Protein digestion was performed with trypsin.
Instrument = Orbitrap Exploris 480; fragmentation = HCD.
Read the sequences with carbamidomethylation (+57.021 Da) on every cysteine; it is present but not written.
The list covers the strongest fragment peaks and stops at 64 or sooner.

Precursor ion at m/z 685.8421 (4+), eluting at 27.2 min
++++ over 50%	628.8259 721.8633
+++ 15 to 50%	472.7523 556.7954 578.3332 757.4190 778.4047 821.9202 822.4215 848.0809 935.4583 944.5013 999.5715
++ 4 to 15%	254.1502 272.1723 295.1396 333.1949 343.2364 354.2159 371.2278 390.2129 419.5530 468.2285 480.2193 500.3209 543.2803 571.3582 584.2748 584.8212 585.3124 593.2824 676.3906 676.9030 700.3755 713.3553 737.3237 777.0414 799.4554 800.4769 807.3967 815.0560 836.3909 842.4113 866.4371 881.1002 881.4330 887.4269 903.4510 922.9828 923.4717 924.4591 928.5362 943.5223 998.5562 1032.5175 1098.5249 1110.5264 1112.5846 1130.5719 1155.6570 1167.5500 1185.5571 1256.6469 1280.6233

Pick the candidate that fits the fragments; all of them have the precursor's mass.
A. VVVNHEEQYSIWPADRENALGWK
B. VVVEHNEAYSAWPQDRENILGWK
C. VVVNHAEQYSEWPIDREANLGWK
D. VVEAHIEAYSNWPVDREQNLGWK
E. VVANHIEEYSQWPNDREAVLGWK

VVVNHEEQYSIWPADRENALGWK, listed as A.

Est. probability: 0.99
Annotation: 628.8259 y11++, 721.8633 y12++, 822.4215 y14++ isotope, 848.0809 y21+++, 821.9202 y14++, 935.4583 b8, 778.4047 y13++, 903.4510 y15++, 881.4330 y22+++ isotope, 1256.6469 y11, 1167.5500 b10-H2O, 584.2748 b10-H2O++, 390.2129 y3, 1280.6233 b11-H2O, 807.3967 b7, 1185.5571 b10, 777.0414 y19+++, 419.5530 y11+++, 881.1002 y22+++, 333.1949 y2, 1110.5264 b19-H2O++, 1098.5249 b9, 713.3553 y12-NH3++, 815.0560 y20+++, 468.2285 b8++, 480.2193 VNHE internal, 593.2824 b10++